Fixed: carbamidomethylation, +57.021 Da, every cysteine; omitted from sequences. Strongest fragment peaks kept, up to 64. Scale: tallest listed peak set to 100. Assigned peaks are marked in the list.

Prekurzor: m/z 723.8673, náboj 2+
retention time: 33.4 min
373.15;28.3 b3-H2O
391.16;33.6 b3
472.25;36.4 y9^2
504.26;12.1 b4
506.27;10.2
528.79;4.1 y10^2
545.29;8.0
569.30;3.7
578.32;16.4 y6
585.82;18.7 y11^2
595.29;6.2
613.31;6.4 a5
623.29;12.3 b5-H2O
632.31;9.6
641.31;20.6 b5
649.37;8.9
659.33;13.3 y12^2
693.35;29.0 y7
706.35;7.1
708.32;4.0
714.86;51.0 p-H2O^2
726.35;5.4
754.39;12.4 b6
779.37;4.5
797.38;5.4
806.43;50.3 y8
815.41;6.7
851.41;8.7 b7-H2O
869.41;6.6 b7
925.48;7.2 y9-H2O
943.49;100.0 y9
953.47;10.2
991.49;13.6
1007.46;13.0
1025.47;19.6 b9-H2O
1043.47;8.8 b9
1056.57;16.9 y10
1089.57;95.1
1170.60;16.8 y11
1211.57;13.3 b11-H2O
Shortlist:
  EFNIHLDSSVSAK - secure, 99%
Modifications: none | Chemical formula: C63H99N17O22 | Bond coverage: 8 of 12 | Observed mass: 1445.720 Da | Stretches of unproven order: V10-K13

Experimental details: The sample was prepared from Arabidopsis thaliana. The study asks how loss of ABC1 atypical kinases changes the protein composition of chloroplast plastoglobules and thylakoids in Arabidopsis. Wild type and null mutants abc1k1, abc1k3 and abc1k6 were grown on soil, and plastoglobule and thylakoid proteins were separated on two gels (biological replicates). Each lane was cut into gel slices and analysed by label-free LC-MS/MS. The protein sample was treated with trypsin for digestion. What were the spectra measured on? Q Exactive.